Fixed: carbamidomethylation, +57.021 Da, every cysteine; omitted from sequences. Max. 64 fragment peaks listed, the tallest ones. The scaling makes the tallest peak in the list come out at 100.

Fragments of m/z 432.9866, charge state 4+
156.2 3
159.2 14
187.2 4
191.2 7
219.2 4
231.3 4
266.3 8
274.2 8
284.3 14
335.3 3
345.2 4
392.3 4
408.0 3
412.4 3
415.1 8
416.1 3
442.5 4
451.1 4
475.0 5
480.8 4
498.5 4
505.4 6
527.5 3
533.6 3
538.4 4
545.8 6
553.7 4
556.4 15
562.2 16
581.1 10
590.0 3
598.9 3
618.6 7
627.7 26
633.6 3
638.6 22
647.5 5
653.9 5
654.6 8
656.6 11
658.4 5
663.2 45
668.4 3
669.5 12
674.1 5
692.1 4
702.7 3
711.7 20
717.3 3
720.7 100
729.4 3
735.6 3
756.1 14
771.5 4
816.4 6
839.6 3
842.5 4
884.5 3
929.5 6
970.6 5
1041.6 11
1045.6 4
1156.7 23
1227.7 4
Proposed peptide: MSADAMLRALLGSKHK - 0.99
Formula: C73H129N23O21S2 | Calculated mass: 1727.9175 Da | Explained intensity: 57% | Bond coverage: 10 of 15 | Measured neutral mass: 1727.917 Da
Assigned peaks: 284.3 = y2 +HK, 412.4 = y3 +K, 556.4 = y5 +GS, 669.5 = y6 +L, 505.4 = y9 2+ +RAL, 562.2 = y10 2+ +L, 627.7 = y11 2+ +M, 663.2 = y12 2+ +A, 720.7 = y13 2+ +D, 756.1 = y14 2+ +A, 219.2 = b2 +MS, 266.3 = y2-H2O, 538.4 = y5-H2O, 711.7 = y13-H2O 2+, 929.5 = b9-H2O, 1156.7 = b11-NH3, 191.2 = a2

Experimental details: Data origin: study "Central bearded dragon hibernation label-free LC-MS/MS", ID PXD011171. The sample was taken from Pogona vitticeps. The digesting enzyme was trypsin. These spectra were measured on Orbitrap Fusion Lumos. Fragment tolerance: 0.5 m/z.